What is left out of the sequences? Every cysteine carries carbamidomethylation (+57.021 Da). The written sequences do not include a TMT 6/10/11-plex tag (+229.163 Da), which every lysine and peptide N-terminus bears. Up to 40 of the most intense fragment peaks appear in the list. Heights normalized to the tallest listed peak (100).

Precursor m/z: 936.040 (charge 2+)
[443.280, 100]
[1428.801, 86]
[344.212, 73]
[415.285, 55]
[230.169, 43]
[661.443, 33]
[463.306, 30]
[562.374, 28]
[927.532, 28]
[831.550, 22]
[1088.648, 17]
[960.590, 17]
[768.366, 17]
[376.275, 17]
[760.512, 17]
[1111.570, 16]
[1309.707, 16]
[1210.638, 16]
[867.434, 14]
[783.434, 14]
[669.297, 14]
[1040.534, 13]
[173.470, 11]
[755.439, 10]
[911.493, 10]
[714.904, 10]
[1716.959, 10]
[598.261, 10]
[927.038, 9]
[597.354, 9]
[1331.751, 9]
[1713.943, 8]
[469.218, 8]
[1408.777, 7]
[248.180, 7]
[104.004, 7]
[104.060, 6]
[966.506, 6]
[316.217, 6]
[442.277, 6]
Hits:
#1 NVPGWQEAVVVSK | 99%
Calculated monoisotopic mass: 1870.0718 Da
Explained intensity: 89%
Cleavages seen: 12 of 12
Observed mass: 1870.065 Da
Fragment matches:
443.28  b2
1428.80  y11
344.21  b1
415.29  a2
230.17  tag ion
661.44  y4
463.31  y2
562.37  y3
927.53  precursor-NH3++
831.55  y6
1088.65  y8
960.59  y7
376.28  y1
760.51  y5
1111.57  b8
1309.71  b10
1210.64  b9
783.43  b5
669.30  PGWQEA internal
1040.53  b7
755.44  y12-H2O++
911.49  b6
714.90  y11++
598.26  PGWQE internal
927.04  precursor-H2O++
597.35  b4
1331.75  y10
469.22  PGWQ internal
1408.78  b11
316.22  a1

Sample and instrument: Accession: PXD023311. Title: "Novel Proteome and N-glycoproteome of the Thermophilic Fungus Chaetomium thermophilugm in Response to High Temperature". The origin of the sample is Thermochaetoides thermophila. Proteolysis: trypsin. These are HCD spectra acquired on Q Exactive Plus.